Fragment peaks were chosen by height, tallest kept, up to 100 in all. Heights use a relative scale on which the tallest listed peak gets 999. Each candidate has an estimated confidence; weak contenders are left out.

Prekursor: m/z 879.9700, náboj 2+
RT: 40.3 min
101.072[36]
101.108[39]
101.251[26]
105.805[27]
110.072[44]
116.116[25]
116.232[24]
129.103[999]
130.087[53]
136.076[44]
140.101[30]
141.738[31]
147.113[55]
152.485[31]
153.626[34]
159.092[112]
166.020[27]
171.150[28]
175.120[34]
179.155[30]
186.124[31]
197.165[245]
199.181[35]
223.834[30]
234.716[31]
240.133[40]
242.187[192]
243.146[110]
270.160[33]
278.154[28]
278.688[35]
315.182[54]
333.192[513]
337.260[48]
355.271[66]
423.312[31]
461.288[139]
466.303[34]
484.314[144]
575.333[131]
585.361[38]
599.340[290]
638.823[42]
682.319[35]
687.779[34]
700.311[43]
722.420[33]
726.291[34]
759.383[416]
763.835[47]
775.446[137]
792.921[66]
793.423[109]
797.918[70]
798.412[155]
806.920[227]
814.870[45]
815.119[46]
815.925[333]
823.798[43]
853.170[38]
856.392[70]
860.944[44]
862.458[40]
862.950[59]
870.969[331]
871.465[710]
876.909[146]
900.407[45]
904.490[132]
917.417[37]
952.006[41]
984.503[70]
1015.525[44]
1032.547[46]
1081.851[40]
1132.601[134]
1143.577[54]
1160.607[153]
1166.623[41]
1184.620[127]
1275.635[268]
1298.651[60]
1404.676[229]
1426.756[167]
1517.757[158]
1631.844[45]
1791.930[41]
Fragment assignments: y1 +K 147.113, y2 +W 333.192, y3 +K 461.288, y4 +N 575.333, y6 +SL 775.446, y7 +E 904.490, y8 +Q 1032.547, y9 +Q 1160.607, y10 +D 1275.635, y11 +E 1404.676, y12 +I 1517.757, y12^2 759.383, y13^2 +I 815.925, b2 +KI 242.187, b3 +I 355.271, b4 +E 484.314, b5 +D 599.340, b8 +QQE 984.503, b10 +SL 1184.620, b11 +N 1298.651, b12 +K 1426.756, b13^2 +W 806.920, y1-18 129.103, y1-17 130.087, y2-18 315.182, y8-17 1015.525, y9-17 1143.577, b3-18 337.260, b4-18 466.303, b13-18^2 797.918, b13-17^2 798.412, a1 101.108, precursor-18^2 870.969, precursor-17^2 871.465, int(NK) 243.146, immonium Q 101.072, immonium W 159.092
Shortlist:
1. KIIEDQQESLNKWK | 99%
Modifications: none
Elemental formula: C78H127N21O25
Calculated mass: 1757.9312 Da
Mass error: -3.3 ppm
Matched intensity: 74%
Cleavages seen: 12 of 13
Precursor neutral mass: 1757.925 Da

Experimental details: The sample was sourced from Homo sapiens. Proteolysis: trypsin. Ion dissociation was performed by HCD.